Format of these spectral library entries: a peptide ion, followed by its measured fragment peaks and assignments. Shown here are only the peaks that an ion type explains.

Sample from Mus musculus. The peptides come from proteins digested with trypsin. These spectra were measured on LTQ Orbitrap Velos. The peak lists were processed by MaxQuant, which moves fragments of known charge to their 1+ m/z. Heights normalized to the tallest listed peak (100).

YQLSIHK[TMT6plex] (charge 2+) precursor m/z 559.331
101.072 2 imm(Q)
110.072 20 imm(H)
136.077 90 imm(Y)
173.130 6 internal LS-CO
201.125 4 internal LS
214.156 3 internal QL-CO
230.172 21 whole tag
242.152 3 internal QL
251.155 2 internal IH
264.137 7 a2
275.105 12 b2-NH3
292.132 61 b2
311.174 4 internal QLS-H2O
329.185 2 internal QLS
338.185 3 internal SIH
357.234 7 y4^2+
376.279 52 y1
405.217 7 b3
451.274 2 internal LSIH
468.798 5 y6-H2O^2+
474.241 4 b4-H2O
477.803 2 y6^2+
492.250 3 b4
495.327 2 y2-H2O
513.339 100 y2
626.426 22 y3
713.459 41 y4
826.545 33 y5
937.580 6 y6-NH3
1117.668 2 p
ID confidence: 99%

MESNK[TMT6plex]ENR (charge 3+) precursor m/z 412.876
102.054 5 imm(E)
104.052 70 imm(M)
112.086 4 imm(R-NH3)
175.118 11 y1
230.169 9 whole tag
233.094 41 a2
261.089 14 b2
289.160 18 y2
388.232 8 y4^2+
418.202 4 y3
445.255 15 y5^2+
479.762 3 y6-H2O^2+
480.256 7 y6-NH3^2+
559.335 3 internal SNK[TMT6plex]
688.379 7 internal ESNK[TMT6plex]
819.416 5 b5
976.532 100 y6
1087.560 23 y7-H2O
1105.573 94 y7
ID confidence: 90%

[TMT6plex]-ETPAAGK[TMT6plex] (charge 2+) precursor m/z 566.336
230.170 27 whole tag
331.218 9 a1
336.715 2 y5^2+
359.213 25 b1
376.275 4 y1
432.266 9 a2
433.300 10 y2
442.248 1 b2-H2O
460.262 23 b2
504.335 12 y3
557.341 4 p-H2O^2+
557.835 2 p-NH3^2+
575.373 5 y4
600.357 2 a4
628.353 4 b4
672.426 40 y5
699.388 5 b5
756.407 2 b6
773.475 12 y6
1131.680 100 p
ID confidence: 90%

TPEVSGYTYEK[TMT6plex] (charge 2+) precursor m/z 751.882
102.055 33 imm(E)
136.076 23 imm(Y)
171.113 52 a2
181.098 9 b2-H2O
187.108 4 internal VS
199.108 99 b2
201.123 9 internal EV-CO
211.109 2 internal EV-H2O
226.120 3 internal VSG-H2O
227.103 89 internal PE
229.118 3 internal EV
230.171 48 whole tag
237.123 4 internal YT-CO
244.129 5 internal VSG
247.108 2 internal YT-H2O
265.119 4 internal YT
300.154 6 a3
308.125 5 internal SGY
310.141 24 b3-H2O
322.141 3 internal GYT
326.171 24 internal PEV
328.151 100 b3
376.277 56 y1
399.224 11 a4
413.206 6 internal PEVS
427.219 11 b4
470.224 2 internal PEVSG
487.304 3 y2-H2O
496.243 2 b5-H2O
505.320 42 y2
514.257 2 b5
553.265 2 b6-H2O
668.383 48 y3
769.432 56 y4
932.498 17 y5
989.516 41 y6
1058.537 9 y7-H2O
1076.551 78 y7
1175.620 23 y8
1304.664 11 y9
ID confidence: 99%